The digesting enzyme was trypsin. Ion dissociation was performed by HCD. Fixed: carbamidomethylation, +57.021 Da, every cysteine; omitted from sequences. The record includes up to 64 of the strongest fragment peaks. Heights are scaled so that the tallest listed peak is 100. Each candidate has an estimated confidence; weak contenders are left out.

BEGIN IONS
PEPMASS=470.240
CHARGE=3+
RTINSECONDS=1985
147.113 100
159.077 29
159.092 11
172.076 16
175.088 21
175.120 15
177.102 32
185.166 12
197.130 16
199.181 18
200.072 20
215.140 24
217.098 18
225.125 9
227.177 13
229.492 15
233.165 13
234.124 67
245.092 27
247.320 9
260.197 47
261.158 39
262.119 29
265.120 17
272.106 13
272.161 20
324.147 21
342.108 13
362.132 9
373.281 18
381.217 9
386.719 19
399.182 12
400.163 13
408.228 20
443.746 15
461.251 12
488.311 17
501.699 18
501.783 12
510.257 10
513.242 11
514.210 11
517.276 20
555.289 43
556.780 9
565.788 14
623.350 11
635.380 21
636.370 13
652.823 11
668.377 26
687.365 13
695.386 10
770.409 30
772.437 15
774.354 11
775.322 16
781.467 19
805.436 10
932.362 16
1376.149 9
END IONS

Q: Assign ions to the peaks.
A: 147.113 is y1 | 260.197 is y2 | 373.281 is y3 | 488.311 is y4 | 635.380 is y5 | 772.437 is y6 | 386.719 is y6 2+ | 443.746 is y7 2+ | 517.276 is y8 2+ | 262.119 is b2 | 565.788 is y9-NH3 2+ | 245.092 is b2-NH3 | 234.124 is a2 | 399.182 is int. FNH | 400.163 is int. HFD

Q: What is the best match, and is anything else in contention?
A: NFNFNHFDIIK
Est. probability: 99%

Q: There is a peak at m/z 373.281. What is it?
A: At m/z 373.281 the ion is y3, which denotes the last 3 residues (IIK), charge 1+.

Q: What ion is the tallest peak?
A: Assignment for m/z 147.113: y1, i.e. the last residue (K), charge 1+.